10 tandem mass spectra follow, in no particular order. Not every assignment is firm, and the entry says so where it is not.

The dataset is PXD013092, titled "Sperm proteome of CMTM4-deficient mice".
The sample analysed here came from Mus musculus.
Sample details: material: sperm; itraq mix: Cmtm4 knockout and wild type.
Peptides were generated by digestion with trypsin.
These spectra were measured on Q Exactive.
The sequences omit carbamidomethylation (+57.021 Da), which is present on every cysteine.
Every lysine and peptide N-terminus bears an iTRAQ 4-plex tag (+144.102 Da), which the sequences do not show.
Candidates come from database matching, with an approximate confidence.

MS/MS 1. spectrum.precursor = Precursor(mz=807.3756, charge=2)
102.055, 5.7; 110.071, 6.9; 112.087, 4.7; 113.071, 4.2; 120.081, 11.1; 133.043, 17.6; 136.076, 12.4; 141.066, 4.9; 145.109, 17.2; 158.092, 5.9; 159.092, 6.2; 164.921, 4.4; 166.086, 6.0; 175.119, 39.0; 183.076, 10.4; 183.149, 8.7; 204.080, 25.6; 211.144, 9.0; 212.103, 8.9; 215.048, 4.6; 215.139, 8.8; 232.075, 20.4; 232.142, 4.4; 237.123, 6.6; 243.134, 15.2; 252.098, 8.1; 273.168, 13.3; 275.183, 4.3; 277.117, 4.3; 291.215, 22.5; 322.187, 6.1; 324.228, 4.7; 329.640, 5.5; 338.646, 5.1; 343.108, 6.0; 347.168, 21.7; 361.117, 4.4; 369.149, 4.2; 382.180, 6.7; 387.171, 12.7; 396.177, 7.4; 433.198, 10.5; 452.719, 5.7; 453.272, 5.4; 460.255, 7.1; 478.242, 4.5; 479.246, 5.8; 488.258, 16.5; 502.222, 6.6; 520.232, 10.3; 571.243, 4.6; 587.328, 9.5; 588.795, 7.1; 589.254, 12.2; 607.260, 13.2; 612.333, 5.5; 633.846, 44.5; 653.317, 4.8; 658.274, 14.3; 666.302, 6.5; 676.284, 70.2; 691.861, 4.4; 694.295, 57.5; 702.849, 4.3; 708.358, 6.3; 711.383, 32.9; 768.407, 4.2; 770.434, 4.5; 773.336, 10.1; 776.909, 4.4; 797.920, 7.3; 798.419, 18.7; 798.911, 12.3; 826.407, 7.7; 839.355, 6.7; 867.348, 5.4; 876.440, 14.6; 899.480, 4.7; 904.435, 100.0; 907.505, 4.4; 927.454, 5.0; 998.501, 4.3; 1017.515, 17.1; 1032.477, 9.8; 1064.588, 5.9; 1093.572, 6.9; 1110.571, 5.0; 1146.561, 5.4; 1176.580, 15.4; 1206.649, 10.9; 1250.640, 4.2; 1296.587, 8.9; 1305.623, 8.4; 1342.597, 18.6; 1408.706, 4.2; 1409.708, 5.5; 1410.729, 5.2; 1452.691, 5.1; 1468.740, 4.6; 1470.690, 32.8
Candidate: QCSSSPLLEACAF
Posterior probability: 0.99
Modified residues: only the fixed ones
Formula: C65[13C]3H108N17[15N]O23S2
Mass error: +1.2 ppm
Explained intensity: 37%
Bonds covered: 10 of 12
Species: Mus musculus
Specificity: one end was not made by the enzyme
Order not fixed by the main ion series: P6-L7, A10-C11
Peak annotations:
102.06	imm E
120.08	imm F
133.04	imm C(cam)
145.11	whole tag
166.09	y1
237.12	y2
273.17	b1
324.23	internal PLL
343.11	internal EAC-18
361.12	internal EAC
433.20	b2
453.27	internal PLLE
502.22	b3-18
520.23	b3
589.25	b4-18
607.26	b4
666.30	a5
676.28	b5-18
694.30	b5
773.34	b6-18
876.44	a7
904.44	b7
1017.52	b8
1146.56	b9

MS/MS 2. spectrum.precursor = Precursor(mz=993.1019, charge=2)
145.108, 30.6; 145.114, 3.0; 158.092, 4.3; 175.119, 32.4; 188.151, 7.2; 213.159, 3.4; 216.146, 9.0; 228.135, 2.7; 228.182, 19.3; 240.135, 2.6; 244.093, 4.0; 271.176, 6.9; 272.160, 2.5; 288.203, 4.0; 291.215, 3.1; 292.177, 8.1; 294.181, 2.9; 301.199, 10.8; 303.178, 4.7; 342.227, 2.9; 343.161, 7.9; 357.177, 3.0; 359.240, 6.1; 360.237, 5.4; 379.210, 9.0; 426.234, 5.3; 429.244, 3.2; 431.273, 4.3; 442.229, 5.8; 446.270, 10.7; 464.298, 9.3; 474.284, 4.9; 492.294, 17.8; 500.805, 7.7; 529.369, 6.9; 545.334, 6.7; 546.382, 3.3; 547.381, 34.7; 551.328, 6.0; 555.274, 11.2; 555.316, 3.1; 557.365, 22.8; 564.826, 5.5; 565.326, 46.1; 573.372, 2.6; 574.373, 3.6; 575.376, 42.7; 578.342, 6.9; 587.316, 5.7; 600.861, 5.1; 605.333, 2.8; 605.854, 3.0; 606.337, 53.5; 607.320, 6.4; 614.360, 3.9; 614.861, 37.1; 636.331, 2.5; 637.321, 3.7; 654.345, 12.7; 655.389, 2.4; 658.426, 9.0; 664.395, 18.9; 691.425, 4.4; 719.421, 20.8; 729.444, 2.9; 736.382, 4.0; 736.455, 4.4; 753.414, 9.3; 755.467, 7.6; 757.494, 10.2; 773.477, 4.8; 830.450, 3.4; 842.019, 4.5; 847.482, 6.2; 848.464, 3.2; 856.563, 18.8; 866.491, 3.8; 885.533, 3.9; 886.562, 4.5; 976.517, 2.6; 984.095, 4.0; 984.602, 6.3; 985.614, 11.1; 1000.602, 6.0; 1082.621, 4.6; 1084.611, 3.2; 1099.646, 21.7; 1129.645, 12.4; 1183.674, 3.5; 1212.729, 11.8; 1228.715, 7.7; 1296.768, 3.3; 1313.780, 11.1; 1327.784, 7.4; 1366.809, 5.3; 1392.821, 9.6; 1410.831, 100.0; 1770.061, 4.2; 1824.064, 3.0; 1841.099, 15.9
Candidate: ASKPTLNEVVIVSAIR
Posterior probability: 0.99
Modified residues: only the fixed ones
Formula: C83[13C]6H157N23[15N]2O25
Mass error: -1.6 ppm
Explained intensity: 66%
Bonds covered: 14 of 15
Species: Mus musculus
Specificity: one end was not made by the enzyme
Order not fixed by the main ion series: I11-V12
Peak annotations:
145.11	whole tag
158.09	y1-17
175.12	y1
188.15	a1
213.16	internal VI
216.15	b1
228.14	internal LN
244.09	internal NE
271.18	y2-17
272.16	internal SAI
288.20	y2
303.18	b2
342.23	internal SK-18
343.16	internal NEV
357.18	internal LNE
359.24	y3
360.24	internal SK
426.23	internal PTLN
429.24	y4-17
442.23	internal NEVV
446.27	y4
547.38	a3
555.27	internal PTLNE
557.37	b3-18
565.33	b8(2+)
575.38	b3
605.85	b9-18(2+)
614.86	b9(2+)
654.35	internal PTLNEV
658.43	y6
664.40	b10(2+)
755.47	b5-18
757.49	y7
773.48	b5
842.02	y14(2+)
856.56	y8
885.53	y15(2+)
886.56	b6
984.10	prec-18(2+)
984.60	prec-18(2+) isotope
1000.60	b7
1082.62	y10-17
1099.65	y10
1129.65	b8
1212.73	y11
1228.72	b9
1313.78	y12
1327.78	b10
1392.82	y13-18
1410.83	y13
1770.06	y15

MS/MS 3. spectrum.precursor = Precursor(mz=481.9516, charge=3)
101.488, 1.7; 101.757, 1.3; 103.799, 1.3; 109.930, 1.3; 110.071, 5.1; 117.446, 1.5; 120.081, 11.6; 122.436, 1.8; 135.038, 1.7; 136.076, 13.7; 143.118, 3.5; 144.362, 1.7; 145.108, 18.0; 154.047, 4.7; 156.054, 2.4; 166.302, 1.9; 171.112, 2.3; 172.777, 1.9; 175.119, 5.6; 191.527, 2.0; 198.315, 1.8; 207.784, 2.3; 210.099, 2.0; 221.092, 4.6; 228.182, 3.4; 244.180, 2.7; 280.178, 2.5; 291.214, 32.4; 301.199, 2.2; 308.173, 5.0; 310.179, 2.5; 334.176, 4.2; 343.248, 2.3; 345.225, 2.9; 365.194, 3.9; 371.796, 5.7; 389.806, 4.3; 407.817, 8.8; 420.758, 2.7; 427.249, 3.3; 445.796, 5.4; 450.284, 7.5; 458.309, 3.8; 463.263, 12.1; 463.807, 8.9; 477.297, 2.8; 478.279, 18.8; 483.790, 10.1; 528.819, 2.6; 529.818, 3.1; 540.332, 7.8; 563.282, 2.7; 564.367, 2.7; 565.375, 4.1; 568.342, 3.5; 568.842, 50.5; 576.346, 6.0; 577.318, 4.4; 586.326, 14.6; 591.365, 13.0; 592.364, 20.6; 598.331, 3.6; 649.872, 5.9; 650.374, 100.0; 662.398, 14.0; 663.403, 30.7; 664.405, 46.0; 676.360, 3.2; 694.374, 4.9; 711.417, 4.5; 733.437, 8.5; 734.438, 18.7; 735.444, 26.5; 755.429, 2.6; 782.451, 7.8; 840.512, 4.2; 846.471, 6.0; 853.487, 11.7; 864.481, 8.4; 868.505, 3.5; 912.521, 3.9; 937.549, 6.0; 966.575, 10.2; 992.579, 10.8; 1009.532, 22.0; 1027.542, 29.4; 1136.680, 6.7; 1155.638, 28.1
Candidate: unassigned

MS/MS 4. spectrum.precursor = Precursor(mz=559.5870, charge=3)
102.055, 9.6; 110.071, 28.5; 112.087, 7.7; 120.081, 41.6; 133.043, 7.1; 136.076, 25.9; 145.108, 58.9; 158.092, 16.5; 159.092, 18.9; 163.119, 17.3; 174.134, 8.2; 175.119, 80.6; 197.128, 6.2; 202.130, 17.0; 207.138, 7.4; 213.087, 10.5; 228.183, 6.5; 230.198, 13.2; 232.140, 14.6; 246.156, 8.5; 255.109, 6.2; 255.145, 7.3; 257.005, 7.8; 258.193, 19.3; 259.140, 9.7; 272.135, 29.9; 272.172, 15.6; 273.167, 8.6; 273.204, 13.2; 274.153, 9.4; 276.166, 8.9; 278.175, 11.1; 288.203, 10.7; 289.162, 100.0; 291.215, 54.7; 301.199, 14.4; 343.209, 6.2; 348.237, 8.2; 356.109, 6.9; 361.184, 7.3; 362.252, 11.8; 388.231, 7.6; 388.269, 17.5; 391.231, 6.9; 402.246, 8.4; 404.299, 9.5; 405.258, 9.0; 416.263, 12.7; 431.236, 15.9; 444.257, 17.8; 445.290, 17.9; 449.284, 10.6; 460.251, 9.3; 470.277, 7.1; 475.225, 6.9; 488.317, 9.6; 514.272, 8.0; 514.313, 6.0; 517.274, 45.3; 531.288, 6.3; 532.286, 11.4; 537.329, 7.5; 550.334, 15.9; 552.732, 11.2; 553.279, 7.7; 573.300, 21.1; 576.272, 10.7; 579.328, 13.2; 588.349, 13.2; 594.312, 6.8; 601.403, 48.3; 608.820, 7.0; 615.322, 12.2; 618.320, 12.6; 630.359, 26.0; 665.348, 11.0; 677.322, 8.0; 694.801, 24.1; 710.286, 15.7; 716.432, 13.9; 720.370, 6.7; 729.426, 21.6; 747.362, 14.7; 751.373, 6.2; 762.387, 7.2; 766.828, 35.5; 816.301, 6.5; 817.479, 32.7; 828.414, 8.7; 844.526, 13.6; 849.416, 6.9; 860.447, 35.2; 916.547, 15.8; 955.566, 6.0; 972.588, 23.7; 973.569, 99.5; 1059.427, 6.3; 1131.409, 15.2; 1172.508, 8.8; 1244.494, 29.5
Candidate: LGEEFEETTADNR with a sodium ion in place of a proton (+21.982 Da); the site is not settled
Posterior probability: 0.90
Peak annotations:
102.06	imm E
112.09	imm R-17
120.08	imm F
145.11	whole tag
158.09	y1-17
175.12	y1
230.20	a1
258.19	b1
272.14	y2-17
289.16	y2
416.26	a3
444.26	b3
475.23	y4
552.73	y9(2+)
573.30	b4
576.27	y5
677.32	y6
710.29	y12(2+)
720.37	b5
849.42	b6

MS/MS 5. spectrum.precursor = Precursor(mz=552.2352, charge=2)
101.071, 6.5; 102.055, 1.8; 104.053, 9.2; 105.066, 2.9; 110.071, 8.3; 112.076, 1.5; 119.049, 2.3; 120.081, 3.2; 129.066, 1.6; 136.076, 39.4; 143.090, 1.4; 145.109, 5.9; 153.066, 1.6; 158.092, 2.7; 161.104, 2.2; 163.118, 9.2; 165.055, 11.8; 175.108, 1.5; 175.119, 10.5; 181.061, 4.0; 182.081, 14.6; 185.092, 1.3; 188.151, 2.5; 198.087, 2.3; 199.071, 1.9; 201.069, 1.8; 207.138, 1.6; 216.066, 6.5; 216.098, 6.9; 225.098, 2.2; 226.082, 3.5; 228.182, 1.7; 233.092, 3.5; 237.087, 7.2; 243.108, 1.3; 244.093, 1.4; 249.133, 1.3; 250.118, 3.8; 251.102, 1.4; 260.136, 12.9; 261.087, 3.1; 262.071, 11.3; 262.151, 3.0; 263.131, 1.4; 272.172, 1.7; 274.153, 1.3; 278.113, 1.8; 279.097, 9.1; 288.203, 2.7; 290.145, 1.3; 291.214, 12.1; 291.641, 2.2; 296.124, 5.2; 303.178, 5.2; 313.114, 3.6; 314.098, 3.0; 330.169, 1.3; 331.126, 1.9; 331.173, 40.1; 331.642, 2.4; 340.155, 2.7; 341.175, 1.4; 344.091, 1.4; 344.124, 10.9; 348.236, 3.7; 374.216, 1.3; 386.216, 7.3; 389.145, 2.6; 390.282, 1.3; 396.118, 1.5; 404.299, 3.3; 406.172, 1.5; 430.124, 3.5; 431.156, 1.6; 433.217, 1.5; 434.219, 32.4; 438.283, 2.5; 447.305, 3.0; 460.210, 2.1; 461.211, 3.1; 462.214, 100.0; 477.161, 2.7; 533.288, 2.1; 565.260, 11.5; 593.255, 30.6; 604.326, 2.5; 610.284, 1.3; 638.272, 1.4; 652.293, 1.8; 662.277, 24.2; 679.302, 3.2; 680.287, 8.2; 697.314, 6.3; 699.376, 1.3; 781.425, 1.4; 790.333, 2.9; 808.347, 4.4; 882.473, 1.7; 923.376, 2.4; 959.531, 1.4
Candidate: DAMMSQNY
Posterior probability: 0.99
Modified residues: only the fixed ones
Formula: C42[13C]3H70N11[15N]O16S2
Mass error: +1.2 ppm
Explained intensity: 61%
Bonds covered: 7 of 7
Species: Mus musculus
Specificity: one end was not made by the enzyme
Order not fixed by the main ion series: none
Peak annotations:
101.07	imm Q
104.05	imm M
136.08	imm Y
145.11	whole tag
182.08	y1
198.09	internal SQ-18
216.10	internal SQ
243.11	internal QN
260.14	b1
278.11	y2-18
279.10	y2-17
296.12	y2
303.18	a2
331.17	b2
406.17	y3-18
434.22	a3
462.21	b3
565.26	a4
593.26	b4
652.29	a5
662.28	b5-18
680.29	b5
790.33	b6-18
808.35	b6

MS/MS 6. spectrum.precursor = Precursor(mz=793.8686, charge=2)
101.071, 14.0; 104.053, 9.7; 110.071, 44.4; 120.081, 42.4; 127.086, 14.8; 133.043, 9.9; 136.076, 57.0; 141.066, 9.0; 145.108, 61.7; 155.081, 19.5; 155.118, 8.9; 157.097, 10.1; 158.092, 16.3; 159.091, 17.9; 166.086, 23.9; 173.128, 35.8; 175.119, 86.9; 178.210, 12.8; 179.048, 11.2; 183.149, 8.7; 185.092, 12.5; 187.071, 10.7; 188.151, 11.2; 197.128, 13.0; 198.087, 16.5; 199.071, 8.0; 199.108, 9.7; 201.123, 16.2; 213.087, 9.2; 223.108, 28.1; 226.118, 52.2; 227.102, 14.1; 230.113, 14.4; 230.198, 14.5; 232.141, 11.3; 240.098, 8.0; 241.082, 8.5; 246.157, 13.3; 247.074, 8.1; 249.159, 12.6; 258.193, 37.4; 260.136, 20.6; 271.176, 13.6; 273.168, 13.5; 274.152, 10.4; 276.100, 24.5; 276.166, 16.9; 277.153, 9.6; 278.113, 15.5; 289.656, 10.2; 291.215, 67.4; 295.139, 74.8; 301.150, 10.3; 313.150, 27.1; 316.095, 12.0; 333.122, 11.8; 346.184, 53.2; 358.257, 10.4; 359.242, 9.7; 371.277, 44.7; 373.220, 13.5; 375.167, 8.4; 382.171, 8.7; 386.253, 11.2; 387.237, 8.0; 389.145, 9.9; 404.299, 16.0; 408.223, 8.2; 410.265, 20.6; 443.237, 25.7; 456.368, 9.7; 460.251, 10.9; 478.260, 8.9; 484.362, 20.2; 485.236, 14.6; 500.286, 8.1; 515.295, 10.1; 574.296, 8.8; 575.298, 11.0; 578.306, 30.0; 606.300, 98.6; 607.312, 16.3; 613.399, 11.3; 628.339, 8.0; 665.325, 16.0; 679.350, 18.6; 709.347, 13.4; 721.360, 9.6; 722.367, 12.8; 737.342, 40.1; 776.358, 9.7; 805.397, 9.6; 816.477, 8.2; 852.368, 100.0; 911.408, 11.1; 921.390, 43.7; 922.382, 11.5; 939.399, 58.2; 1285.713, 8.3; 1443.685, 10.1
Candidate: SNPYMDSPQSIGF
Posterior probability: 0.99
Modified residues: only the fixed ones
Formula: C67[13C]3H103N16[15N]O23S
Mass error: +1.4 ppm
Explained intensity: 40%
Bonds covered: 9 of 12
Species: Mus musculus
Specificity: one end was not made by the enzyme
Order not fixed by the main ion series: P8-I11
Peak annotations:
101.07	imm Q
104.05	imm M
120.08	imm F
136.08	imm Y
145.11	whole tag
166.09	y1
223.11	y2
232.14	b1
295.14	internal SPQ-18
313.15	internal SPQ
346.18	b2
375.17	internal NPY
443.24	b3
578.31	a4
606.30	b4
709.35	a5
737.34	b5
852.37	b6
911.41	a7
921.39	b7-18
939.40	b7

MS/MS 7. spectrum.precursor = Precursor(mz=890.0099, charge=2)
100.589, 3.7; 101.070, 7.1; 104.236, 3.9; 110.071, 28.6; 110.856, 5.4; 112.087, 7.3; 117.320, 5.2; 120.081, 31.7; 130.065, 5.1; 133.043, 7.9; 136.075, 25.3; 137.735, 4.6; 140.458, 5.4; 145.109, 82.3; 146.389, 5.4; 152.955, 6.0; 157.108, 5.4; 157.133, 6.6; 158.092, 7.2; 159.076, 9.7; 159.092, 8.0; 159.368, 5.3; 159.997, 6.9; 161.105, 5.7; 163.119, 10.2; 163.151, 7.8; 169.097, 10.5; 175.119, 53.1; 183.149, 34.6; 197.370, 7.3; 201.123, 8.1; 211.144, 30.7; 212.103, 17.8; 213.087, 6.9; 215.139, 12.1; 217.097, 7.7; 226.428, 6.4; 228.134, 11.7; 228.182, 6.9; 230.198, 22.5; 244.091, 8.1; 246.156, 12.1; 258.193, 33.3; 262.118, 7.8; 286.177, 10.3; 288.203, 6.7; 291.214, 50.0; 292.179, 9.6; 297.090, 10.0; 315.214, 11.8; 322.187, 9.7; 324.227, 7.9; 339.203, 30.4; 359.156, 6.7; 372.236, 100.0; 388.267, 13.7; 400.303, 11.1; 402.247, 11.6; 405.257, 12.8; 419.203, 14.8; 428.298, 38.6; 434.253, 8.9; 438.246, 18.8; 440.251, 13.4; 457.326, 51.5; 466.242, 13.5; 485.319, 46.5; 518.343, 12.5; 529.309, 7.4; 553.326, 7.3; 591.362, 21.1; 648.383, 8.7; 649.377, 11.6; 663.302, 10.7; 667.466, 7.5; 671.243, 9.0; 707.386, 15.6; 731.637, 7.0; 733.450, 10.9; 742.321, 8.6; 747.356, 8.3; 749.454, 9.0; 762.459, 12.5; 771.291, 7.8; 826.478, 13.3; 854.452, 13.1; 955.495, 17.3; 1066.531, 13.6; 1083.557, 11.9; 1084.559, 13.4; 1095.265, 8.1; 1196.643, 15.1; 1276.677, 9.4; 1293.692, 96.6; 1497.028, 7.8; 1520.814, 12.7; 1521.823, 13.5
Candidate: INLPIQTFSALNFR via the M+1 peak
Posterior probability: 0.99
Modified residues: only the fixed ones
Formula: C80[13C]3H132N21[15N]O21
Explained intensity: 49%
Bonds covered: 10 of 13
Species: Mus musculus
Order not fixed by the main ion series: S9-N12
Peak annotations:
101.07	imm Q
112.09	imm R-17
120.08	imm F
145.11	whole tag
157.11	y1-18
158.09	y1-17
175.12	y1
230.20	a1
258.19	b1
322.19	y2
324.23	internal LPI
339.20	internal PIQ
372.24	b2
419.20	y3-17
440.25	internal PIQT
457.33	a3
485.32	b3
707.39	y6
854.45	y7
955.50	y8
1066.53	y9-17
1083.56	y9
1084.56	y9 isotope
1196.64	y10
1276.68	y11-17
1293.69	y11
1520.81	y13
1521.82	y13 isotope

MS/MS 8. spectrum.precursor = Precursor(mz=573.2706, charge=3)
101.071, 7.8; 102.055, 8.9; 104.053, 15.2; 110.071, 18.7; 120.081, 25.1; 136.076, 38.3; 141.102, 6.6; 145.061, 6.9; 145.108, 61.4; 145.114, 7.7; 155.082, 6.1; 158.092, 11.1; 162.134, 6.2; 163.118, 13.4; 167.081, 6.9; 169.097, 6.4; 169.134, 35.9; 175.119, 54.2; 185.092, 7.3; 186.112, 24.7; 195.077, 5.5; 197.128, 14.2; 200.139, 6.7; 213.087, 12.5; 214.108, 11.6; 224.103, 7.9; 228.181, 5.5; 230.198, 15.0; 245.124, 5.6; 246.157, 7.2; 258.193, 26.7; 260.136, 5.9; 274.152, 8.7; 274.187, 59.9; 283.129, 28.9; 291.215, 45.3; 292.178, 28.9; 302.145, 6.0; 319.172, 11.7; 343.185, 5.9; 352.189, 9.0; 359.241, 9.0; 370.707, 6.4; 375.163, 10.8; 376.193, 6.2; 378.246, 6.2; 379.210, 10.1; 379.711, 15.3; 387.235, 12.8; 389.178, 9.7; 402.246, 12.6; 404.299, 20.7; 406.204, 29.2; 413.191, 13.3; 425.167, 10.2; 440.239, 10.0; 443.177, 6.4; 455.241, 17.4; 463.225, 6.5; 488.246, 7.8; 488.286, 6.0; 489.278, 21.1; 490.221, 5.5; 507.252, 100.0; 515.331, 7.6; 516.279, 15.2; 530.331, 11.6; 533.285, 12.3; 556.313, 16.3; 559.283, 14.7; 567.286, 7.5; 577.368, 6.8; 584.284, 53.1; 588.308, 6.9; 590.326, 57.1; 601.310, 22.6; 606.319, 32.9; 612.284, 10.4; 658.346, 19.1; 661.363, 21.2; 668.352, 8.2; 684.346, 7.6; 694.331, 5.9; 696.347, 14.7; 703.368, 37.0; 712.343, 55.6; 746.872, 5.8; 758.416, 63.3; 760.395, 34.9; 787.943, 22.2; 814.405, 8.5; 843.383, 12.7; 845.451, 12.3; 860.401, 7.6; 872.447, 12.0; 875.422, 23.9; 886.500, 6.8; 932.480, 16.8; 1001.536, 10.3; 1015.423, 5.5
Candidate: FYEQMN[Deamidated]GPVTSGSR
Posterior probability: 0.99
Modified residues: deamidation on N6
Formula: C71[13C]3H112N19[15N]O25S
Mass error: +0.0 ppm
Explained intensity: 42%
Bonds covered: 12 of 13
Species: Mus musculus
Order not fixed by the main ion series: G12-S13
Peak annotations:
101.07	imm Q
102.06	imm E
104.05	imm M
120.08	imm F
136.08	imm Y
145.11	whole tag
158.09	y1-17
175.12	y1
245.12	y2-17
292.18	b1
302.15	y3-17
319.17	y3
343.19	y7-18(2+)
352.19	y7(2+)
389.18	y4-17
406.20	y4
455.24	b2
490.22	y5-17
507.25	y5
584.28	b3
588.31	y6-18
606.32	y6
684.35	a4
694.33	b4-18
703.37	y7
712.34	b4
760.40	y8
843.38	b5
875.42	y9
1015.42	b7

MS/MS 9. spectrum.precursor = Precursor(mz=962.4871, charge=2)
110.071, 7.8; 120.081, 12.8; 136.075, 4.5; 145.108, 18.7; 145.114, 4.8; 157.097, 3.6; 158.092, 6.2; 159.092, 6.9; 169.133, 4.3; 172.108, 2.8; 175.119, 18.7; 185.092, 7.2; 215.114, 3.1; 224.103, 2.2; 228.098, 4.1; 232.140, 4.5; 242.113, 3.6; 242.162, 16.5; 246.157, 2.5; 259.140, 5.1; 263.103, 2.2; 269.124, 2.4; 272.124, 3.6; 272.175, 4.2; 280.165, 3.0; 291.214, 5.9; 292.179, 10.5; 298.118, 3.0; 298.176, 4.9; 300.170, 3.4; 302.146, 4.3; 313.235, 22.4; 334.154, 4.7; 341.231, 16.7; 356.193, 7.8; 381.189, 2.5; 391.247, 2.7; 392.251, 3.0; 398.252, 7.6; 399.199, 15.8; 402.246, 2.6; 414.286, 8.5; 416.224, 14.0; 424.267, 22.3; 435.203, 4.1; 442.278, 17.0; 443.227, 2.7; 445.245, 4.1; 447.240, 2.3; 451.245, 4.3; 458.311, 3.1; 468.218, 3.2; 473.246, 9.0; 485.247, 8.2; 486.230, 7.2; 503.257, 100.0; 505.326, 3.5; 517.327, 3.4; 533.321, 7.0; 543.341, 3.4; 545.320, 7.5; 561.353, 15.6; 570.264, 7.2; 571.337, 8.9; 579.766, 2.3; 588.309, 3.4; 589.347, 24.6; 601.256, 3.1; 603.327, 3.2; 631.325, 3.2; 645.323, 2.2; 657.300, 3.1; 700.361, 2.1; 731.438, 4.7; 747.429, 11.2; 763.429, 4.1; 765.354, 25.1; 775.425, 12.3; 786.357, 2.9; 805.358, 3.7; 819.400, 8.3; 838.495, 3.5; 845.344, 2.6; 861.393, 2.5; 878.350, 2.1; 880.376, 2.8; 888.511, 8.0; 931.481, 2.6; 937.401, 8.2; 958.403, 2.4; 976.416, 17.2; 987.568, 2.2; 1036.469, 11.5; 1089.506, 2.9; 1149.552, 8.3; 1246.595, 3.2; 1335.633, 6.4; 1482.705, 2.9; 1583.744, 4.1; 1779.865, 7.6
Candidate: PVTFWIVGDFDSPSGR
Posterior probability: 0.99
Modified residues: only the fixed ones
Formula: C87[13C]3H130N21[15N]O25
Mass error: -2.7 ppm
Explained intensity: 68%
Bonds covered: 13 of 15
Species: Mus musculus
Order not fixed by the main ion series: F10-D11, P13-S14
Peak annotations:
120.08	imm F
145.11	whole tag
157.10	internal VG
158.09	y1-17
159.09	imm W
175.12	y1
185.09	internal SP
215.11	y2-17
224.10	internal PSG-18
232.14	y2
242.11	internal PSG
242.16	b1
263.10	internal DF
272.12	internal VGD
272.18	internal WI-28
300.17	internal WI
302.15	y3-17
313.24	a2
334.15	internal FW
341.23	b2
399.20	y4-17
414.29	a3
416.22	y4
424.27	b3-18
435.20	internal TFW
442.28	b3
447.24	internal FWI
485.25	y5-18
486.23	y5-17
503.26	y5
561.35	a4
571.34	b4-18
589.35	b4
601.26	y6-17
747.43	a5
765.35	y7
775.43	b5
880.38	y8
888.51	b6
937.40	y9
1036.47	y10
1149.55	y11
1335.63	y12
1482.71	y13
1583.74	y14

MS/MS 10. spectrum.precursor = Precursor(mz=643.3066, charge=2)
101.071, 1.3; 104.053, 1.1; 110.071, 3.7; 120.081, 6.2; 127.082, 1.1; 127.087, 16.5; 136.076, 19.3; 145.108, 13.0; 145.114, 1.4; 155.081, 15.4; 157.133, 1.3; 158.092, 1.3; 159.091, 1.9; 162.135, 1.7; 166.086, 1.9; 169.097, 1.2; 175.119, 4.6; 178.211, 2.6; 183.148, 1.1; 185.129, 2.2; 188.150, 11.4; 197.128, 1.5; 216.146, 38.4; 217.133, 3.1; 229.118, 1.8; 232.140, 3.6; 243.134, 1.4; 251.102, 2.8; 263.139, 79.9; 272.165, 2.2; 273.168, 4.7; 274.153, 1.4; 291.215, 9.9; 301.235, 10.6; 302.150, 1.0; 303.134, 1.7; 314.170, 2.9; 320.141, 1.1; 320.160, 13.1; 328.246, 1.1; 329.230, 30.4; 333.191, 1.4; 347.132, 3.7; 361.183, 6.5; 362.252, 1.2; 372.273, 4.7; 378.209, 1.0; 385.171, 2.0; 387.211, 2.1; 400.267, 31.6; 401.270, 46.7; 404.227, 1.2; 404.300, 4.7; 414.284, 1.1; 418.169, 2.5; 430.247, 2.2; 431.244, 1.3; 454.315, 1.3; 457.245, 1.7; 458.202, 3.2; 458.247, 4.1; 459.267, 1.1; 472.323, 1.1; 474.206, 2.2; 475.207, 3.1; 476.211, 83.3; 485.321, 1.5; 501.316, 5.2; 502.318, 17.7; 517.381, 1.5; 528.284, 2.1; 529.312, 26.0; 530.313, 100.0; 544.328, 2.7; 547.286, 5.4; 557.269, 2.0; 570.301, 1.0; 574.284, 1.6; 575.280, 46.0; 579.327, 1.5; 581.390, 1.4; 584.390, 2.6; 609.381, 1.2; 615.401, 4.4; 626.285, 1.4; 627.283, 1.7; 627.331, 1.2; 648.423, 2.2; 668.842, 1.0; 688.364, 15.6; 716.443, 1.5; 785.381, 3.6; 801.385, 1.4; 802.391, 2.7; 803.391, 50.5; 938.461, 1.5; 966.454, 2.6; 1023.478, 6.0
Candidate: SEDVLDYGPF
Posterior probability: 0.99
Modified residues: only the fixed ones
Formula: C56[13C]3H84N11[15N]O20
Mass error: -0.7 ppm
Explained intensity: 47%
Bonds covered: 9 of 9
Species: Mus musculus
Specificity: one end was not made by the enzyme
Order not fixed by the main ion series: none
Peak annotations:
120.08	imm F
127.09	internal GP-28
136.08	imm Y
145.11	whole tag
155.08	internal GP
166.09	y1
229.12	internal LD
232.14	b1
263.14	y2
302.15	y3-18
320.16	y3
333.19	a2
361.18	b2
458.20	b3-18
476.21	b3
547.29	a4
557.27	b4-18
575.28	b4
688.36	b5
785.38	b6-18
803.39	b6
938.46	a7
966.45	b7
1023.48	b8